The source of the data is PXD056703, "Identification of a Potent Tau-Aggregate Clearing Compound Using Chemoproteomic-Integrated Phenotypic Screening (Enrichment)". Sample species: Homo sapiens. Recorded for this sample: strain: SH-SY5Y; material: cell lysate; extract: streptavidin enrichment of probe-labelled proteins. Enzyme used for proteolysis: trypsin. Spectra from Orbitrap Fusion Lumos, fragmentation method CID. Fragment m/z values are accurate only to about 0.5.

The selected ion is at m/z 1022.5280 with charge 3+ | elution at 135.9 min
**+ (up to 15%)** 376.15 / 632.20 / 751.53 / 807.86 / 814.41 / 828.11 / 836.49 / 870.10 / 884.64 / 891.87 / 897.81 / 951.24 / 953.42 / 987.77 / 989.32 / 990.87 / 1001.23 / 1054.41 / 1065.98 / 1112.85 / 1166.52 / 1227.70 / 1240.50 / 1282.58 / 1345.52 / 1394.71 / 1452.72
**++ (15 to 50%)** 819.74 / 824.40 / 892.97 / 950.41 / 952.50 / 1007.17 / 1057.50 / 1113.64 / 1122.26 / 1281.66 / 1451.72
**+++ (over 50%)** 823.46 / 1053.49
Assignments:
376.15: b3
807.86: b12++
823.46: y6
824.40: y6 iso1
836.49: b13++
892.97: b14++
897.81: y21+++ or y15++
950.41: b15++
952.50: y7
953.42: y7 iso1
1007.17: b16++
1053.49: y8
1054.41: y8 iso1
1057.50: b17++
1122.26: b18++
1166.52: y9
1240.50: y19++
1281.66: y10
1282.58: y10 iso1
1345.52: y21++
1394.71: y11
1451.72: y12
1452.72: y12 iso1
Putative peptide: FIDPLAK(+229.16)EEENVGIDITEPLYM(+15.99)QR - 90%
Elemental formula: C134[13C]4H218N31[15N]O44S
Theoretical neutral mass: 3064.5630 Da
Precursor error: -0.3 ppm
Share of listed intensity explained: 74%
Cleavages seen: 9 of 23
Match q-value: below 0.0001
Protein: DNA replication licensing factor MCM4 (MCM4, P33991)
Location: 173-196
Protein's organism: Homo sapiens
Order not fixed by the main ion series: F1-D3, P4-L5, A6-V12, P19-R24